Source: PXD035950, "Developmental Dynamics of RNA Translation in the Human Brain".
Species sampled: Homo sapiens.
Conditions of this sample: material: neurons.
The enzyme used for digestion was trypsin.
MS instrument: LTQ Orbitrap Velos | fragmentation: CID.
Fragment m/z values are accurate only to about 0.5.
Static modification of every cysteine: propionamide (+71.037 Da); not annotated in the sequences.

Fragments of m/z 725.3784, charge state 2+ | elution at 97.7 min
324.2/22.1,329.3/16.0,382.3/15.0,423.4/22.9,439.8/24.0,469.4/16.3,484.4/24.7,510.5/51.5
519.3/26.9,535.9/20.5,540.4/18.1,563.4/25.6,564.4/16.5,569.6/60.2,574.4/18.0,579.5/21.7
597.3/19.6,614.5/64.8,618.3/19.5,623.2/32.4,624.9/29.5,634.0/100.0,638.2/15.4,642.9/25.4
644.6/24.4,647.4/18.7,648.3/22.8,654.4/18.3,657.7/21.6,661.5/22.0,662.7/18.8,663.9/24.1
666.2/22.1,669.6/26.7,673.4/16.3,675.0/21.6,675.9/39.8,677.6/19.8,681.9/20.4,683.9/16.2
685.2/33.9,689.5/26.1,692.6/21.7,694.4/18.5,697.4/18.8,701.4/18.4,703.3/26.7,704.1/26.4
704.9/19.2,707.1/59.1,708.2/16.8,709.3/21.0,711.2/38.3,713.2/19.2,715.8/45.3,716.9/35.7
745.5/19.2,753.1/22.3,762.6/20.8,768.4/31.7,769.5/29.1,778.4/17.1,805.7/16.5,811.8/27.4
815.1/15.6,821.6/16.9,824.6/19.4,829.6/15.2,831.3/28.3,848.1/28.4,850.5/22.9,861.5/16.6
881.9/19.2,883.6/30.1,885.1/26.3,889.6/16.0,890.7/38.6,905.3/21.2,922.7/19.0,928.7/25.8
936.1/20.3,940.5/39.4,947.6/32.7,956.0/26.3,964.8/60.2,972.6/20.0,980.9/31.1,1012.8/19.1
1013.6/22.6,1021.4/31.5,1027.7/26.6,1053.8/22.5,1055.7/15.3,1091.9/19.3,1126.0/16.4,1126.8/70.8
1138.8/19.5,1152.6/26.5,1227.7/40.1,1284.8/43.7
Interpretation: LIAVIGDEDTVTGF, 90%
Formula: C65H104N14O23 | Calculated monoisotopic mass: 1448.7399 Da | Error: +1.6 ppm | Protein: V-type proton ATPase subunit F (ATP6V1F, Q16864) | Location: 7-20 | Protein's organism: Homo sapiens | Observed mass: 1448.742 Da | Termini: one end was not made by the enzyme | Order not fixed by the main ion series: L1-A3, V4-I5, E8-T10
Peaks accounted for:
324.2 y3
423.4 y4
510.5 b5
768.4 y7
883.6 y8
940.5 y9
1027.7 b10
1126.8 b11
1152.6 y11
1227.7 b12
1284.8 b13